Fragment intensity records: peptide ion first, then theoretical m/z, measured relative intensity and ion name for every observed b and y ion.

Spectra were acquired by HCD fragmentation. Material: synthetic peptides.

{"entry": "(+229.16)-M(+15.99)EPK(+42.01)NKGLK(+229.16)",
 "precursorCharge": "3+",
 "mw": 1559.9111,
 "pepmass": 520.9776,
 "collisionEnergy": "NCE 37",
 "peaks": [[337.742, 120, "y4++"], [376.276, 420, "y1+"], [377.206, 40, "b1+"], [387.207, 20, "b4++"], [394.763, 30, "y5++"], [479.816, 20, "y6++"], [489.360, 240, "y2+"], [506.248, 190, "b2+"], [528.342, 160, "y7++"], [536.787, 40, "b7++"], [546.381, 999, "y3+"], [603.301, 40, "b3+"], [674.476, 110, "y4+"], [773.406, 110, "b4+"], [788.519, 90, "y5+"], [887.449, 80, "b5+"]]}

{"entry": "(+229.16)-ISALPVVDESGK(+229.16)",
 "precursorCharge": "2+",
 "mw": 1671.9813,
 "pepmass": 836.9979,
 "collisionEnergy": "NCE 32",
 "peaks": [[343.254, 270, "b1+"], [376.276, 80, "y1+"], [430.286, 130, "b2+"], [433.297, 70, "y2+"], [501.323, 460, "b3+"], [520.329, 130, "y3+"], [530.298, 30, "y8++"], [586.840, 10, "y9++"], [614.407, 849, "b4+"], [649.372, 250, "y4+"], [711.460, 20, "b5+"], [764.399, 140, "y5+"], [810.529, 90, "b6+"], [863.467, 120, "y6+"], [909.597, 70, "b7+"], [962.536, 40, "y7+"], [1024.624, 140, "b8+"], [1059.588, 999, "y8+"], [1153.667, 50, "b9+"], [1172.672, 130, "y9+"], [1240.699, 20, "b10+"], [1243.710, 70, "y10+"], [1297.720, 20, "b11+"], [1330.742, 260, "y11+"]]}

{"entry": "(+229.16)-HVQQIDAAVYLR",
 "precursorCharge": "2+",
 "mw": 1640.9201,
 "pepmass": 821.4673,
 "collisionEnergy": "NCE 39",
 "peaks": [[175.119, 549, "y1+"], [367.229, 859, "b1+"], [451.266, 90, "y3+"], [466.298, 350, "b2+"], [475.766, 400, "b6++"], [511.285, 360, "b7++"], [546.804, 160, "b8++"], [594.356, 210, "b3+"], [692.409, 999, "y6+"], [722.415, 180, "b4+"], [807.436, 170, "y7+"], [920.520, 100, "y8+"], [950.526, 260, "b6+"], [1021.563, 90, "b7+"], [1048.579, 150, "y9+"], [1092.600, 140, "b8+"], [1176.637, 350, "y10+"], [1275.706, 370, "y11+"]]}

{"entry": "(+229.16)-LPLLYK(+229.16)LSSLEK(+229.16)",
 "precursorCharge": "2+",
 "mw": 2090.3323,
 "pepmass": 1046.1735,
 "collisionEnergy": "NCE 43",
 "peaks": [[343.254, 999, "b1+"], [376.276, 430, "y1+"], [440.307, 160, "b2+"], [505.318, 160, "y2+"], [553.391, 350, "b3+"], [593.902, 20, "b6++"], [618.402, 70, "y3+"], [631.908, 40, "y7++"], [666.475, 260, "b4+"], [705.434, 160, "y4+"], [713.440, 60, "y8++"], [769.982, 50, "y9++"], [792.466, 250, "y5+"], [829.539, 120, "b5+"], [875.050, 140, "y11++"], [905.551, 190, "y6+"], [1186.796, 80, "b6+"], [1262.808, 60, "y7+"], [1299.880, 40, "b7+"], [1425.872, 60, "y8+"], [1749.093, 40, "y11+"]]}

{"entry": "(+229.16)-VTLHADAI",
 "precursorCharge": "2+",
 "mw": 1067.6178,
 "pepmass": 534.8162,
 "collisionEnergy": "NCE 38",
 "peaks": [[132.102, 20, "y1+"], [203.139, 40, "y2+"], [329.239, 30, "b1+"], [340.718, 470, "b4++"], [376.237, 120, "b5++"], [430.286, 150, "b2+"], [433.750, 999, "b6++"], [469.269, 110, "b7++"], [543.370, 559, "b3+"], [680.429, 40, "b4+"]]}

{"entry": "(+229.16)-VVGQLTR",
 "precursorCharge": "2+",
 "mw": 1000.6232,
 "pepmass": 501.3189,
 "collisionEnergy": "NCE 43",
 "peaks": [[175.119, 999, "y1+"], [276.167, 130, "y2+"], [329.239, 689, "b1+"], [389.251, 50, "y3+"], [428.307, 380, "b2+"], [485.328, 519, "b3+"], [517.309, 30, "y4+"], [574.331, 180, "y5+"], [613.387, 929, "b4+"], [673.399, 330, "y6+"], [726.471, 150, "b5+"]]}

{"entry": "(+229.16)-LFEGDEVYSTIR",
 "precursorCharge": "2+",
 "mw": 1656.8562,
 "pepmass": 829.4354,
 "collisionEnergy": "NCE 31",
 "peaks": [[175.119, 859, "y1+"], [288.203, 100, "y2+"], [343.254, 999, "b1+"], [389.251, 80, "y3+"], [476.283, 100, "y4+"], [490.323, 340, "b2+"], [619.365, 340, "b3+"], [639.346, 80, "y5+"], [676.387, 50, "b4+"], [738.414, 230, "y6+"], [791.414, 559, "b5+"], [867.457, 480, "y7+"], [920.456, 310, "b6+"], [982.484, 20, "y8+"], [1019.525, 270, "b7+"], [1039.505, 190, "y9+"], [1168.548, 100, "y10+"], [1182.588, 70, "b8+"], [1269.620, 30, "b9+"], [1315.616, 200, "y11+"], [1483.752, 30, "b11+"]]}

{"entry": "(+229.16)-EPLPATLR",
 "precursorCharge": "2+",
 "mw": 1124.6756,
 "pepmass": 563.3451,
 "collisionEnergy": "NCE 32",
 "peaks": [[175.119, 460, "y1+"], [288.203, 40, "y2+"], [359.213, 999, "b1+"], [389.251, 20, "y3+"], [456.266, 50, "b2+"], [460.288, 10, "y4+"], [557.341, 160, "y5+"], [569.350, 420, "b3+"], [670.425, 20, "y6+"], [737.440, 160, "b5+"], [767.477, 939, "y7+"], [838.487, 200, "b6+"], [951.571, 120, "b7+"]]}

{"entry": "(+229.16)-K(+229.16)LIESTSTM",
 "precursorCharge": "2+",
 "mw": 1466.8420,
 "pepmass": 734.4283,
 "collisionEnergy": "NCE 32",
 "peaks": [[150.058, 90, "y1+"], [251.106, 240, "y2+"], [338.138, 30, "y3+"], [471.823, 629, "b4++"], [515.339, 400, "b5++"], [565.863, 849, "b6++"], [587.428, 100, "b1+"], [609.379, 999, "b7++"], [659.903, 559, "b8++"], [700.512, 130, "b2+"], [813.596, 160, "b3+"], [942.639, 270, "b4+"], [1029.671, 180, "b5+"], [1130.719, 130, "b6+"], [1217.751, 130, "b7+"]]}

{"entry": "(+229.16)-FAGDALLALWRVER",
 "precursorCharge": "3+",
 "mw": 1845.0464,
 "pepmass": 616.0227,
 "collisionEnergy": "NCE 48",
 "peaks": [[175.119, 759, "y1+"], [304.162, 60, "y2+"], [373.209, 30, "y5++"], [377.239, 190, "b1+"], [403.230, 150, "y3+"], [429.751, 20, "y6++"], [448.276, 100, "b2+"], [465.269, 40, "y7++"], [505.297, 100, "b3+"], [521.811, 20, "y8++"], [559.331, 30, "y4+"], [578.353, 10, "y9++"], [613.872, 110, "y10++"], [620.324, 999, "b4+"], [691.361, 589, "b5+"], [699.896, 10, "y12++"], [735.415, 20, "y13++"], [745.410, 20, "y5+"], [804.445, 270, "b6+"], [836.475, 10, "b13++"], [917.529, 60, "b7+"], [929.532, 30, "y7+"], [988.567, 30, "b8+"], [1042.616, 20, "y8+"]]}

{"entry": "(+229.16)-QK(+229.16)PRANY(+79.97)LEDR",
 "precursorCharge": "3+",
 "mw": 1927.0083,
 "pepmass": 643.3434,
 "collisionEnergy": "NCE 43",
 "peaks": [[175.119, 999, "y1+"], [290.146, 480, "y2+"], [358.229, 160, "b1+"], [419.188, 30, "y3+"], [484.824, 90, "b4++"], [520.342, 30, "b5++"], [532.273, 20, "y4+"], [577.364, 80, "b6++"], [607.272, 30, "y9++"], [698.879, 60, "b7++"], [715.487, 60, "b2+"], [755.421, 20, "b8++"], [775.302, 20, "y5+"], [785.901, 10, "y10++"], [819.942, 70, "b9++"], [877.456, 110, "b10++"], [889.345, 20, "y6+"], [960.382, 40, "y7+"]]}

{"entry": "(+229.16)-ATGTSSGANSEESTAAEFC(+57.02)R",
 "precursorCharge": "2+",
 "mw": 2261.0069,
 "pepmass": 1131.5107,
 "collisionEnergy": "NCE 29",
 "peaks": [[175.119, 599, "y1+"], [301.207, 999, "b1+"], [402.255, 649, "b2+"], [459.276, 300, "b3+"], [482.218, 739, "y3+"], [560.324, 509, "b4+"], [611.261, 300, "y4+"], [647.356, 460, "b5+"], [682.298, 450, "y5+"], [734.388, 290, "b6+"], [753.335, 310, "y6+"], [791.410, 200, "b7+"], [854.383, 310, "y7+"], [862.447, 400, "b8+"], [941.415, 969, "y8+"], [976.490, 629, "b9+"], [1063.522, 370, "b10+"], [1070.457, 659, "y9+"], [1192.564, 529, "b11+"], [1199.500, 240, "y10+"], [1286.532, 340, "y11+"], [1321.607, 849, "b12+"], [1400.575, 300, "y12+"], [1471.612, 330, "y13+"], [1528.633, 559, "y14+"], [1580.724, 360, "b15+"], [1702.697, 340, "y16+"], [1780.803, 480, "b17+"], [1860.766, 629, "y18+"], [1961.814, 529, "y19+"]]}

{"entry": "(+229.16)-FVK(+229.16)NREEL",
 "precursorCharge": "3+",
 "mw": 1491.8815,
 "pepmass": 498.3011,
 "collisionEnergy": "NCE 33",
 "peaks": [[132.102, 500, "y1+"], [377.239, 399, "b1+"], [417.286, 999, "b3++"], [474.308, 699, "b4++"], [476.307, 200, "b2+"], [509.298, 200, "y6++"], [552.358, 100, "b5++"], [558.832, 500, "y7++"]]}